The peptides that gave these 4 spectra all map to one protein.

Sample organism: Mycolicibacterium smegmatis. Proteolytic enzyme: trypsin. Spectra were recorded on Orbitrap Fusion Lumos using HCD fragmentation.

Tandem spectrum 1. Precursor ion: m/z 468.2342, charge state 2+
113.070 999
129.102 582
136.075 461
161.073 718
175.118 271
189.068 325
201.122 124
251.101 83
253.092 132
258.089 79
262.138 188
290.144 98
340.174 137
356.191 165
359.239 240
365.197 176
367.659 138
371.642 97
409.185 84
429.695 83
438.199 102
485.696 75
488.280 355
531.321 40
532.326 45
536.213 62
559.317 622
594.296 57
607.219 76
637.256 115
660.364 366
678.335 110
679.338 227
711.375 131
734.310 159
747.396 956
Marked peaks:
- y1 +R, 175.118
- y3 +AI, 359.239
- y4 +E, 488.280
- y5 +A, 559.317
- y6 +T, 660.364
- y7 +S, 747.396
- b2 +GM, 189.068
- y7-H2O 2+, 365.197
- b3-H2O, 258.089
- a2, 161.073
Likeliest peptide: GMSTAEAIR, near certain, 99%

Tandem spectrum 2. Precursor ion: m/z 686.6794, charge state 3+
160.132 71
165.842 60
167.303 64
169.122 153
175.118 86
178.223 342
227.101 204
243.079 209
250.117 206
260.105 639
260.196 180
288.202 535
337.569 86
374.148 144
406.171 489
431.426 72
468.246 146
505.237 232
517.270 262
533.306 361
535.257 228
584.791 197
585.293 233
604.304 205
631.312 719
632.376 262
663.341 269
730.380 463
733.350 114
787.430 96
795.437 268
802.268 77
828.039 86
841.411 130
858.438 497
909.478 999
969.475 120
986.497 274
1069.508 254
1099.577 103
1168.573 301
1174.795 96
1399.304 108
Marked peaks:
- y1 +R, 175.118
- y2 +I, 288.202
- y5 +GGD, 517.270
- y6 +N, 631.312
- y7 +V, 730.380
- y8 +Q, 858.438
- y9 +Q, 986.497
- y10 +L, 1099.577
- y12 2+ +PE, 663.341
- b3 +NYQ, 406.171
- b4 +V, 505.237
- b5 +V, 604.304
- b6 +E, 733.350
- y8-NH3, 841.411
- y9-NH3, 969.475
- b2-H2O, 260.105
- a2, 250.117
- internal EP, 227.101
- internal PELQ, 468.246
Likeliest peptide: NYQVVEPELQQVNGGDIR, near certain, 99%

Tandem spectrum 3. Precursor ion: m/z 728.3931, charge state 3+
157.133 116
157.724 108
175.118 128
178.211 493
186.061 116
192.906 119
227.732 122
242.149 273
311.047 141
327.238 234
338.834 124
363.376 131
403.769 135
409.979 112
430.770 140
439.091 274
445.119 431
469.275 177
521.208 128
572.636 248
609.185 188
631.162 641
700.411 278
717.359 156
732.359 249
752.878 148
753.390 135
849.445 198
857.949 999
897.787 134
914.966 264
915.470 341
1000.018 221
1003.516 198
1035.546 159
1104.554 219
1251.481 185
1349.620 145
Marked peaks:
- y1 +R, 175.118
- y6, 732.359
- y9 +GTI, 1003.516
- y10 +T, 1104.554
- y13 2+ +SEL, 717.359
- y14 2+ +A, 752.878
- y16 2+ +PL, 857.949
- y17 2+ +N, 914.966
- y19 2+ +GL, 1000.018
- y20 2+ +A, 1035.546
- b3 +LAG, 242.149
- b5 +LN, 469.275
- y16-NH3 2+, 849.445
- a2, 157.133
- y17 2+ M+1, 915.470
Likeliest peptide: LAGLNPLASELTGTIGEDQKR, near certain, 99%

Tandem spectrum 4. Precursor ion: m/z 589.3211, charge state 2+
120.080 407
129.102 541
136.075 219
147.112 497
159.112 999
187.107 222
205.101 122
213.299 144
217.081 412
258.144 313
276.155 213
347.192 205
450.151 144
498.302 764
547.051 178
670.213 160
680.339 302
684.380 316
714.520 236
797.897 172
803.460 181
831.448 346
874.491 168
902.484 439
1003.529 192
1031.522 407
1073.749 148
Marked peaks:
- y1 +K, 147.112
- y2 +E, 276.155
- y3 +A, 347.192
- y5 +WF, 680.339
- b4, 498.302
- b5 +W, 684.380
- b6 +F, 831.448
- b7 +A, 902.484
- b8 +E, 1031.522
- y1-H2O, 129.102
- y2-H2O, 258.144
- y8-H2O, 1003.529
- a7, 874.491
- immonium F, 120.080
Likeliest peptide: RIIDWFAEK, near certain, 99%

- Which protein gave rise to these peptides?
  Trehalose monomycolate exporter MmpL3 (mmpL3, A0QP27).

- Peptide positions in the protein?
  NYQVVEPELQQVNGGDIR (150-167), LAGLNPLASELTGTIGEDQKR (168-188), RIIDWFAEK (367-375), GMSTAEAIR (661-669).

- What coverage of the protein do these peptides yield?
  They cover 6% of the protein, 57 of its 1013 residues.